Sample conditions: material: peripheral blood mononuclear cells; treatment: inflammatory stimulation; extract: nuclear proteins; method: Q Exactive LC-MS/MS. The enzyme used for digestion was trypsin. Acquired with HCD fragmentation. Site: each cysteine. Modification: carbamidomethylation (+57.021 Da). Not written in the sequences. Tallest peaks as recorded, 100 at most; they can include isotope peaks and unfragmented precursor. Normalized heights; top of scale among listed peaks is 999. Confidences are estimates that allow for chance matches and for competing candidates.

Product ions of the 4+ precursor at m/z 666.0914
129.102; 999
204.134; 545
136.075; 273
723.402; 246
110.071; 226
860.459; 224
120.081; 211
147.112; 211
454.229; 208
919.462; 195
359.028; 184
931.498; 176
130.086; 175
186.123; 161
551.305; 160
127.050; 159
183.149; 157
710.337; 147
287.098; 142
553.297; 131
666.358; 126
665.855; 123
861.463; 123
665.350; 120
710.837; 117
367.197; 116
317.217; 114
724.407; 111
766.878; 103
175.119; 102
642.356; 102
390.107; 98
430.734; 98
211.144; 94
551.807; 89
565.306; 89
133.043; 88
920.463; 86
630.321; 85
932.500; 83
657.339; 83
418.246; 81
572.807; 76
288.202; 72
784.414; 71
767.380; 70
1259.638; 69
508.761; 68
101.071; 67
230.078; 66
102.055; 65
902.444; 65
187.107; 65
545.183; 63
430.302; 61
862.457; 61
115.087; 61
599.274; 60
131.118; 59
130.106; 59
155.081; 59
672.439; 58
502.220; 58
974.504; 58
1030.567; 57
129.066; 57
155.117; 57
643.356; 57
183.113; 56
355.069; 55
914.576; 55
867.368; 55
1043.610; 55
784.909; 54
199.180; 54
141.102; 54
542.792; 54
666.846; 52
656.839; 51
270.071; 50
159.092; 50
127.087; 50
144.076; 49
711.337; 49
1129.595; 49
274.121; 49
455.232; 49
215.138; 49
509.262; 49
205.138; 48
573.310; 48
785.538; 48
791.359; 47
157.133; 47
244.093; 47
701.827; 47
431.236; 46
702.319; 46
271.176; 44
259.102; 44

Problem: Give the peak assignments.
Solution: y1 +K (147.112), y2 +G (204.134), y3 +Y (367.197), y4 +S (454.229), y5 +V (553.297), y7 +GI (723.402), y8 +H (860.459), y8^2 (430.734), y9 +A (931.498), y10 +V (1030.567), y11^2 +N (572.807), y12 +N[+0.9840] (1259.638), y12^2 (630.321), y13^2 +C (710.337), y14^2 +L (766.878), b3 +KAA (271.176), b4 +F (418.246), b10 (919.462), b11^2 +P (508.761), b12 +L (1129.595), b12^2 (565.306), y1-H2O (129.102), y1-NH3 (130.086), y2-H2O (186.123), y2-NH3 (187.107), y13-NH3^2 (701.827), b2-NH3 (183.113), b3-H2O^2 (127.087), internal GP (155.081), internal PL-CO (183.149), internal PL (211.144), internal N[+0.9840]N (230.078), internal LC (274.121), internal CN[+0.9840]N (390.107), imm. H (110.071), imm. F (120.081), imm. C(cam) (133.043), imm. Y (136.075), y1-H2O 13C (130.106), y2 13C (205.138), y8^2 13C (431.236), y4 13C (455.232), b11^2 13C (509.262), y11^2 13C (573.310), y13^2 13C (710.837), y13^2 13C2 (711.337), y7 13C (724.407), y14^2 13C (767.380), y8 13C (861.463), b10 13C (920.463), y9 13C (932.500)

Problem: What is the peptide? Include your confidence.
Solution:
#1 KAAFKGDSGGPLLCN[+0.9840]NVAHGIVSYGK - fairly confident
#2 KAAFKGDSGGPLLCNN[+0.9840]VAHGIVSYGK - doubtful

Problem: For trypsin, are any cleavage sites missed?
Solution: It contains 2, located after K1 and K5.

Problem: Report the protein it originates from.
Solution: Cathepsin G (CTSG, P08311), residues 194 to 219.

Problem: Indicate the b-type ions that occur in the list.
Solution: b3, b4, b10, b11 and b12.

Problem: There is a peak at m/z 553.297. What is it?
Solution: The peak at m/z 553.297 comes from y5, that is, the last 5 residues (VSYGK), charge 1+.